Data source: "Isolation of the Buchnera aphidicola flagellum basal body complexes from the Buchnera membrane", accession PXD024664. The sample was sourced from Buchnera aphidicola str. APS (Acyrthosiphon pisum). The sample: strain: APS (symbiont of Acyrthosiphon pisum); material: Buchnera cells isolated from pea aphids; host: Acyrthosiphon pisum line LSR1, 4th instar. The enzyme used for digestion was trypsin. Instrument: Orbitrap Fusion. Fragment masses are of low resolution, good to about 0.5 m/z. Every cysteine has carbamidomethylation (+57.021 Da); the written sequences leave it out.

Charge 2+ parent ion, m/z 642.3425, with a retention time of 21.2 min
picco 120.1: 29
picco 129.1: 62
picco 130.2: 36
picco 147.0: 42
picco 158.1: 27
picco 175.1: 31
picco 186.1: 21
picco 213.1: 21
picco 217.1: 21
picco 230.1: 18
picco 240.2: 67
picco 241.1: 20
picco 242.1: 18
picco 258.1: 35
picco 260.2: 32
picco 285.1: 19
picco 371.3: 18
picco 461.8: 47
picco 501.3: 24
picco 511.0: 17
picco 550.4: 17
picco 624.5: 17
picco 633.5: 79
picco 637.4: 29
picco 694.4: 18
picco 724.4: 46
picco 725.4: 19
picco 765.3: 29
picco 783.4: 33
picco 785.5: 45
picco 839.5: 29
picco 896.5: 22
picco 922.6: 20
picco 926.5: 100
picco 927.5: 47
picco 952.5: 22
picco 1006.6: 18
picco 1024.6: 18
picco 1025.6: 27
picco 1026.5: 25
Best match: ETMHNVALQIK
Assignment confidence: 99%
Mods: none; Precursor error: +0.1 ppm; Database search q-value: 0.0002; From protein: Large ribosomal subunit assembly factor BipA (bipA, P57508); Location: 338-348; Order not shown by the fragments: E1-M3, N5-A7
Identified fragments: {"y1-H2O": 129.1, "y1": 147.0, "b2-H2O": 213.1, "y2": 260.2, "y3-NH3": 371.3, "y8^2+": 461.8, "y4": 501.3, "p-H2O^2+": 633.5, "b6-H2O": 694.4, "b7-H2O": 765.3, "b7": 783.4, "y7": 785.5, "b8": 896.5, "y8": 922.6, "b9": 1024.6}